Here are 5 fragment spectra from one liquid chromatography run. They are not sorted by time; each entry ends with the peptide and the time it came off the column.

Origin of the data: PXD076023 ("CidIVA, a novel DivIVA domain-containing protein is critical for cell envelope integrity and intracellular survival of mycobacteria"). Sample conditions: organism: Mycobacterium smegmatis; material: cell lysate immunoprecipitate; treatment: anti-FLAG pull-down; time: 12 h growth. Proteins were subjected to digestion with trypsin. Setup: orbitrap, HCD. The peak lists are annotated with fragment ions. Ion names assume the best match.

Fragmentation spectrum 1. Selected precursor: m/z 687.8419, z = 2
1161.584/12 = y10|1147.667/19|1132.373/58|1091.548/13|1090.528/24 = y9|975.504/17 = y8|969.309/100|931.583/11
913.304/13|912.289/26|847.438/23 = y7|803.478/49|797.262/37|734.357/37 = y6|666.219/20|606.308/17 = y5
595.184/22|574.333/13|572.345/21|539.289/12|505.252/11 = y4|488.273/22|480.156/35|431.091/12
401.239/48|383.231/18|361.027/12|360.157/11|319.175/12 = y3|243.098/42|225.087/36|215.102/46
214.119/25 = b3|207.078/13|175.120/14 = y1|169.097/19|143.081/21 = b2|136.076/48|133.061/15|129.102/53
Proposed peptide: AAAADQLQTWGSR
Confidence: secure, 99%
RT (min): 26.0

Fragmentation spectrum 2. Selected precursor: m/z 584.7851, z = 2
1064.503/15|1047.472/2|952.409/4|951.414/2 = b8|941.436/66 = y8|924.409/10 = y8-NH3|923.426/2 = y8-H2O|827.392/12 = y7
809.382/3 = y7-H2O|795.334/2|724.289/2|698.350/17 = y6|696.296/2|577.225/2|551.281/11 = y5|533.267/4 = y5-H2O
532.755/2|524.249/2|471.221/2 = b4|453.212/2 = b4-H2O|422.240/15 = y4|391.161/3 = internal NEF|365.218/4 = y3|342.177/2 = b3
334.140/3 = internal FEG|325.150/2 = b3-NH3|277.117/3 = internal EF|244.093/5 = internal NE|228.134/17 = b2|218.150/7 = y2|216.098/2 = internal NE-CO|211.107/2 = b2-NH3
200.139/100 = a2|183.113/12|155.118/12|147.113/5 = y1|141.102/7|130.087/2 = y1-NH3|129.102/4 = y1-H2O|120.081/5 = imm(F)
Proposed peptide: NINEFEGFAK
Confidence: secure, 99%
RT (min): 32.4

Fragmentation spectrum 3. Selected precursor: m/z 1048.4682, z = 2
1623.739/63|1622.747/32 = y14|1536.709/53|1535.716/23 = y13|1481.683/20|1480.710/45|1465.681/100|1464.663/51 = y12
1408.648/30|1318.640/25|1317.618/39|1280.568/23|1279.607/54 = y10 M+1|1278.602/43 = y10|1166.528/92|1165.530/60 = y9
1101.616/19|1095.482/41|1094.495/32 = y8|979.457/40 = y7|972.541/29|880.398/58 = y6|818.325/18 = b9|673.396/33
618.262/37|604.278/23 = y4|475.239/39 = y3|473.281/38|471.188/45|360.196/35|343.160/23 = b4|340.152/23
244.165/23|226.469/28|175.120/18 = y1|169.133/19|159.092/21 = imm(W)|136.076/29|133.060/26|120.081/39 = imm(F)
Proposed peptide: DGLGMSAGEIADVFEEWNR
Confidence: secure, 99%
RT (min): 55.3

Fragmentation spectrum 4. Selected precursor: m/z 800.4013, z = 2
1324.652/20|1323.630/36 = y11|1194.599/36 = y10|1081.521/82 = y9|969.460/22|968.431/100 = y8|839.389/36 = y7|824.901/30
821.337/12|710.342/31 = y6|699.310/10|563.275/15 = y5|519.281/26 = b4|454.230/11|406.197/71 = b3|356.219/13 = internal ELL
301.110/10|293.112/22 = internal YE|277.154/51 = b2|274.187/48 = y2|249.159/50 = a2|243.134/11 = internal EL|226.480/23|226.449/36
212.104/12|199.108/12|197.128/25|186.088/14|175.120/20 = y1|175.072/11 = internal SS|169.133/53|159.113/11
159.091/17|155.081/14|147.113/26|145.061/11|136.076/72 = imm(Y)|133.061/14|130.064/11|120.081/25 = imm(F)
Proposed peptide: IYELLEEFSSDVR
Confidence: secure, 99%
RT (min): 51.0

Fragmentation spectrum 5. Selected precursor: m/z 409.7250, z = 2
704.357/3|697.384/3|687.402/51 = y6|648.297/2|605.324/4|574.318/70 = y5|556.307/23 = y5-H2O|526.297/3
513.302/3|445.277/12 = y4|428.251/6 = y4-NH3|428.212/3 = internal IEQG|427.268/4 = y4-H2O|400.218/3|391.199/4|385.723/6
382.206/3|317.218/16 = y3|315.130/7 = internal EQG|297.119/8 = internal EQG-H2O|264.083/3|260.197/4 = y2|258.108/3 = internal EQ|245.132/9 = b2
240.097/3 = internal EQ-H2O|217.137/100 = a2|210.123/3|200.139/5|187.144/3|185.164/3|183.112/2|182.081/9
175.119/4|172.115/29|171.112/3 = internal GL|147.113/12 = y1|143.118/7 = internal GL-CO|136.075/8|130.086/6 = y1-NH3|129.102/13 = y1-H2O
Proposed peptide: MIEQGLK
Confidence: secure, 99%
RT (min): 12.0